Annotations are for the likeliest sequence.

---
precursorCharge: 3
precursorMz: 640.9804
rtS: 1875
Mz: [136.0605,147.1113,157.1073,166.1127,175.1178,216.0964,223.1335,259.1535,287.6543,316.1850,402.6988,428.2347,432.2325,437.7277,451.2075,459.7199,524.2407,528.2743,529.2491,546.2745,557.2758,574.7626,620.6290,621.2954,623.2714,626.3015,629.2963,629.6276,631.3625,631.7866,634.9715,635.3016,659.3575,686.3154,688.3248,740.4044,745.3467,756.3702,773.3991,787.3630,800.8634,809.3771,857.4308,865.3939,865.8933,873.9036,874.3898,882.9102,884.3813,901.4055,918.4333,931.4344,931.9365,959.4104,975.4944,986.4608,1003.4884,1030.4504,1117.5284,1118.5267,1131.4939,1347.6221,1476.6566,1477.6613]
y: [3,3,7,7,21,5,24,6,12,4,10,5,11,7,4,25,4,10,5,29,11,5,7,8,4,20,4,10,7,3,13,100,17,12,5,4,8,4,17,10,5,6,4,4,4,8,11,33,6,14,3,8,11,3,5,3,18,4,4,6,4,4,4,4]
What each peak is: p-NH3^3+ at 635.3016 | y14^2+ at 882.9102 | b4 at 546.2745 | y7^2+ at 459.7199 | y3^2+ at 223.1335 | y1 at 175.1178 | b8 at 1003.4884 | b6 at 773.3991 | b5 at 659.3575 | y7-NH3 at 901.4055 | p-H2O^3+ at 634.9715 | y5-NH3 at 686.3154 | y4^2+ at 287.6543 | y14-NH3^2+ at 874.3898 | y4-NH3 at 557.2758 | b3 at 432.2325 | y6^2+ at 402.6988 | y6-NH3 at 787.3630 | b14^2+ at 873.9036 | y12^2+ at 745.3467 | b7^2+ at 437.7277 | y2^2+ at 166.1127 | a5 at 631.3625 | y1-H2O at 157.1073 | y13^2+ at 809.3771 | y11^2+ at 688.3248 | b4-NH3 at 529.2491 | y3-NH3 at 428.2347 | a8 at 975.4944 | y9^2+ at 574.7626 | NT internal at 216.0964 | y13-NH3^2+ at 800.8634 | b14-NH3^2+ isotope at 865.8933 | y8^2+ at 524.2407 | y8-NH3 at 1030.4504 | b12 isotope at 1477.6613 | y7-NH3^2+ at 451.2075 | b6-NH3 at 756.3702 | b11 at 1347.6221 | y9-NH3 at 1131.4939 | b12 at 1476.6566 | b14-NH3^2+ at 865.3939 | b9 at 1117.5284 | y10-NH3^2+ at 623.2714 | b8-NH3 at 986.4608 | y7 at 918.4333 | y10^2+ at 631.7866
Assignment: RFQNINTENTEENRR
Confidence in the match: high, 99%
Modified residues: none; Chemical formula: C77H125N29O29; Monoisotopic mass: 1919.9198 Da; Precursor mass error: -0.2 ppm; Source protein: Fructose-bisphosphate aldolase (ALDOA, A0A671VEZ0); Residues: 43-57; Taxon: Sparus aurata; Measured neutral mass: 1919.919 Da; Residues the ladder does not order: T10-E11

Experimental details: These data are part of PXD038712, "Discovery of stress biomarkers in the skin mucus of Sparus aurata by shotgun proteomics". Sample species: Sparus aurata. Sample conditions: material: skin mucus; treatment: hypoxia. The protein sample was treated with trypsin for digestion. These spectra were measured on Q Exactive.